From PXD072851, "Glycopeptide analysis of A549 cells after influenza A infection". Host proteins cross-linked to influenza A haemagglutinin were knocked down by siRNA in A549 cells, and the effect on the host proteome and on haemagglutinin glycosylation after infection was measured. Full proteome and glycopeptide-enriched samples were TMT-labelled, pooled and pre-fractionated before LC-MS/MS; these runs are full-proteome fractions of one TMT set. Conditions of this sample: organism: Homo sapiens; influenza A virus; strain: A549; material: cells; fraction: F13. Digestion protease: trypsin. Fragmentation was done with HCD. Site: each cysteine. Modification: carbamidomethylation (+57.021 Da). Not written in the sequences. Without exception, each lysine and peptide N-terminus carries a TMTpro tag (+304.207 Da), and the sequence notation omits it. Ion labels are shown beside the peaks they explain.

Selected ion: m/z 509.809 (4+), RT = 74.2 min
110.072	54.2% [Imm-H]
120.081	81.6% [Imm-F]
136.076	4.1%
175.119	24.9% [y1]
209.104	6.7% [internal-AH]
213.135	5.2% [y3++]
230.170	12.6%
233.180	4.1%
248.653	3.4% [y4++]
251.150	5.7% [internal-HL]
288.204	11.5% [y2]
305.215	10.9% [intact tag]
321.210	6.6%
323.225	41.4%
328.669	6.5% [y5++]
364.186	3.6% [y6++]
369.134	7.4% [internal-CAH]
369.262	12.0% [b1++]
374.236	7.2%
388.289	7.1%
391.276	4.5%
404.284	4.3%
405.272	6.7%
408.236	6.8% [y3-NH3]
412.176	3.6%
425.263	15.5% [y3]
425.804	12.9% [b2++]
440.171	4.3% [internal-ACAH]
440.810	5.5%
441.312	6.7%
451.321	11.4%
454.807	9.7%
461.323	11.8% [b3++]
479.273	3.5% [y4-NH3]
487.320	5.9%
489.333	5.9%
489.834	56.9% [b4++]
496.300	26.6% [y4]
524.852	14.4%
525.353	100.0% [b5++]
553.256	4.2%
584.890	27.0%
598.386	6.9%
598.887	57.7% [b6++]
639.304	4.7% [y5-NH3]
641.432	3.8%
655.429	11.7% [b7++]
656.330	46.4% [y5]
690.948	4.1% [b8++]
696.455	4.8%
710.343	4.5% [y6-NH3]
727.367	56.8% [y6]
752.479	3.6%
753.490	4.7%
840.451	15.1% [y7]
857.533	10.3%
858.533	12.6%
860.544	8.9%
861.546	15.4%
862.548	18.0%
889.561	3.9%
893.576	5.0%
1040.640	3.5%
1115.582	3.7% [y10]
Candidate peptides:
* KLAGAFLACAHLR | firm, 99%
Modified residues: only the fixed ones | Molecular formula: C80[13C]14H156N22[15N]4O21S | Calculated mass: 2035.2010 Da | Bonds covered: 12 of 12 | Source protein: Atypical kinase COQ8B, mitochondrial (COQ8B, Q96D53) | Position in protein: 491-503 | Species: Homo sapiens | Residues the ladder does not order: none